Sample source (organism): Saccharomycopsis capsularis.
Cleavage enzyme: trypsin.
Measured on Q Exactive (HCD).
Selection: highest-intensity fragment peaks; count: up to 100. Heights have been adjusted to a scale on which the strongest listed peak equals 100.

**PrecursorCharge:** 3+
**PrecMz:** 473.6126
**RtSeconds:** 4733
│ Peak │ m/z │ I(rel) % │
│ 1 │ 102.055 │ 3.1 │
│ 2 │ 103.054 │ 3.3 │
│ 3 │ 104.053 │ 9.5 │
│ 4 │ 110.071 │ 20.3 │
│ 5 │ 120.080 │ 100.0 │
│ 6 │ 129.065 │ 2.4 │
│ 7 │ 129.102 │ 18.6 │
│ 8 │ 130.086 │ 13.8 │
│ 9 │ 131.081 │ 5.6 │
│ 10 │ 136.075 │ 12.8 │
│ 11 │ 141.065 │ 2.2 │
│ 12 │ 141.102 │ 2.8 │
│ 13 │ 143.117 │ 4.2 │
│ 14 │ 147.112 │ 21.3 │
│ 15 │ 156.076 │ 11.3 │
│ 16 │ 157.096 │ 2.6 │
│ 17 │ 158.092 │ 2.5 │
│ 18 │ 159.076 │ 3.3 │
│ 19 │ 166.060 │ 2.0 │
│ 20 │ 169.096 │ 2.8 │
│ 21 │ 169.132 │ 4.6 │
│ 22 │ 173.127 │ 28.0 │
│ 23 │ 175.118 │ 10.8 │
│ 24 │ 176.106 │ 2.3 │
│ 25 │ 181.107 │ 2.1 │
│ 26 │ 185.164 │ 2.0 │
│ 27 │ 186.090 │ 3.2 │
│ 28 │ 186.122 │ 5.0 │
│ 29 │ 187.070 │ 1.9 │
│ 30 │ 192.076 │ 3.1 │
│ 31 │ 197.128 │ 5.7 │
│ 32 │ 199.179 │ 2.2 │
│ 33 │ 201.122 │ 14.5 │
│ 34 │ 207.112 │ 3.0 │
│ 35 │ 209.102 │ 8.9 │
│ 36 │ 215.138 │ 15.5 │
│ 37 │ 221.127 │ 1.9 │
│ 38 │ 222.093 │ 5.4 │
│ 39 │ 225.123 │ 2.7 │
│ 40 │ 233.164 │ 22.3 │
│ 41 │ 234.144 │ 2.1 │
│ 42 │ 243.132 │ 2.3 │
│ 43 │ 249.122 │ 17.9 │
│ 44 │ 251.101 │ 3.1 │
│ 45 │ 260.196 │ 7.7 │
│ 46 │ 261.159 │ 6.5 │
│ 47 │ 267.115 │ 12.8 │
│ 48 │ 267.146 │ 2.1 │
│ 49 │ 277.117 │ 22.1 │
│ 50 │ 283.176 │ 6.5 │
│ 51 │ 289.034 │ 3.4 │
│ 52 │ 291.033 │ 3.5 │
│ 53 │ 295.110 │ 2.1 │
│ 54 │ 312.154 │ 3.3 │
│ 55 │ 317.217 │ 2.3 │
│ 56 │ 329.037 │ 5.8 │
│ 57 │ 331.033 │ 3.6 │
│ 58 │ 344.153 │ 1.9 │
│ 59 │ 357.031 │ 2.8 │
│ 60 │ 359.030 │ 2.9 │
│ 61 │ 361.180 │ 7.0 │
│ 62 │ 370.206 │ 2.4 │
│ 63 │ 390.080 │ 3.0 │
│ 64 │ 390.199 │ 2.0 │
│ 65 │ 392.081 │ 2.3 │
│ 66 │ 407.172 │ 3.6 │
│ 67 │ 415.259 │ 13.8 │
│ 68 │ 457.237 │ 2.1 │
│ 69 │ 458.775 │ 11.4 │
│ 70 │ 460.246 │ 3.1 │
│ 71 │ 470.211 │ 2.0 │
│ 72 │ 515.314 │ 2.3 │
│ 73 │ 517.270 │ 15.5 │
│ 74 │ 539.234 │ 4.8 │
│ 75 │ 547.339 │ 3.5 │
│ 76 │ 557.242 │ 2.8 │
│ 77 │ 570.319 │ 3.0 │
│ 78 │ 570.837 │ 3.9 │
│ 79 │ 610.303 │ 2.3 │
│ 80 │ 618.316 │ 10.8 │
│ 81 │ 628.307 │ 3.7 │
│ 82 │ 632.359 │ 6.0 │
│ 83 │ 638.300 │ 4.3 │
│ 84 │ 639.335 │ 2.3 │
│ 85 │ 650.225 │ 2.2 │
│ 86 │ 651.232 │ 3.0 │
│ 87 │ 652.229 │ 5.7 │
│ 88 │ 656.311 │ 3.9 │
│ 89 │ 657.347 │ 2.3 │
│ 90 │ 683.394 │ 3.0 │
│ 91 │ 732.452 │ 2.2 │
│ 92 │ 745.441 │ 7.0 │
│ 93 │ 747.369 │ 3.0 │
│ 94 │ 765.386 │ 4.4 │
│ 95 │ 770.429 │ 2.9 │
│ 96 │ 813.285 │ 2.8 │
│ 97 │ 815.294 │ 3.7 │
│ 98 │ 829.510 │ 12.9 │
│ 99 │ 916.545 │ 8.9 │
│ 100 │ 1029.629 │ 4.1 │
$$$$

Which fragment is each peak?
* 147.11 = y1 +K
* 260.20 = y2 +I
* 547.34 = y5 +SSI
* 732.45 = y6 +K[Carbamidomethyl]
* 829.51 = y7 +P
* 415.26 = y7(2+)
* 916.55 = y8 +S
* 458.78 = y8(2+)
* 1029.63 = y9 +I
* 515.31 = y9(2+)
* 261.16 = b2 +IF
* 390.20 = b3 +E
* 129.10 = y1-H2O
* 130.09 = y1-NH3
* 570.84 = y10-H2O(2+)
* 233.16 = a2
* 370.21 = int SPK[Carbamidomethyl]
* 457.24 = int SPK[Carbamidomethyl]S
* 570.32 = int PK[Carbamidomethyl]SSI
* 102.06 = imm E
* 120.08 = imm F

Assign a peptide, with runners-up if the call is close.
1. IFEISPK[Carbamidomethyl]SSIIK (probable)

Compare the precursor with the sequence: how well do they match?
The theoretical value, m/z 473.6133, yields a relative error of -1.5 ppm.

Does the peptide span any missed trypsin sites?
None.

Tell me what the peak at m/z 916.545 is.
The identity of the m/z 916.545 peak is y8: the last 8 residues (SPKSSIIK), charge 1+.

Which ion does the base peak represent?
m/z 120.080 corresponds to imm F, i.e. the immonium ion of phenylalanine.